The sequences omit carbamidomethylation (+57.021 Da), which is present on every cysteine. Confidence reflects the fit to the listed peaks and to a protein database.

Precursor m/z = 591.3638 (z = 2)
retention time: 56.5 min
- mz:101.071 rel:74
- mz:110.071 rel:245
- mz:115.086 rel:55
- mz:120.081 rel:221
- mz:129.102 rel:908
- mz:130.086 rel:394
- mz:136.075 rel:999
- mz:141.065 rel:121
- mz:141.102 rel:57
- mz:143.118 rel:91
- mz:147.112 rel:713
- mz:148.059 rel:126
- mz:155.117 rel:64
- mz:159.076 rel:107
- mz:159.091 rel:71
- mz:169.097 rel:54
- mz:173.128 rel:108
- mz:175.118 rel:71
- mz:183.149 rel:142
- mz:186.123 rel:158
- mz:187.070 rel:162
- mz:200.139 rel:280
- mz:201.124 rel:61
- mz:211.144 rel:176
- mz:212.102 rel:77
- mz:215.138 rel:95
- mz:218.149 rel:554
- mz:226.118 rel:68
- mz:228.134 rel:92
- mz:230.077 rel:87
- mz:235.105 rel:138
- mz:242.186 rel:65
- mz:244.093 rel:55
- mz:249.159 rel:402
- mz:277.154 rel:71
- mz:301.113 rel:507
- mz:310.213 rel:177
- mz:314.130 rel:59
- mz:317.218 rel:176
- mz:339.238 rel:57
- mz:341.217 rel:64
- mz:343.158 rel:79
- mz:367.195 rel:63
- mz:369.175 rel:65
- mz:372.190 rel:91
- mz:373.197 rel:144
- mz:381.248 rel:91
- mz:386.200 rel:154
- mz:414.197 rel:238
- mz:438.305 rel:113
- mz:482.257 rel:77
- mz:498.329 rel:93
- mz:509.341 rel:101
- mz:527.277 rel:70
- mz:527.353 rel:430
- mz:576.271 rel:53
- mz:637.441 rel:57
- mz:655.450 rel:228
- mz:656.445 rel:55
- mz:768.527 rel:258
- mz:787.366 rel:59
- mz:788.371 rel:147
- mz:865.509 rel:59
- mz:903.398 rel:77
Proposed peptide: ADNLLKPIVAK
Est. probability: 0.99
Also possible: none found
Modifications: none
Molecular formula: C54H96N14O15
Calculated monoisotopic mass: 1180.7180 Da
Mass error: -4.2 ppm
Explained intensity: 54%
Bond coverage: 8 of 10
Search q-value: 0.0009
Order taken from the database: A1-D2, P7-I8
Fragment matches: y(1)-H2O 129.10 | y(1)-NH3 130.09 | y(1) 147.11 | a(2) 159.08 | b(2) 187.07 | y(2)-H2O 200.14 | y(2)-NH3 201.12 | y(2) 218.15 | b(3) 301.11 | int PIV 310.21 | y(3) 317.22 | int LKP 339.24 | int NLL 341.22 | int DNL 343.16 | int PIVA 381.25 | a(4) 386.20 | b(4) 414.20 | int KPIV 438.31 | y(9) 2+ 498.33 | b(5) 527.28 | y(5) 527.35 | y(6) 655.45 | y(7) 768.53 | b(8) 865.51

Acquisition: Digestion was done with trypsin. Fragmentation by HCD; spectra measured on Q Exactive.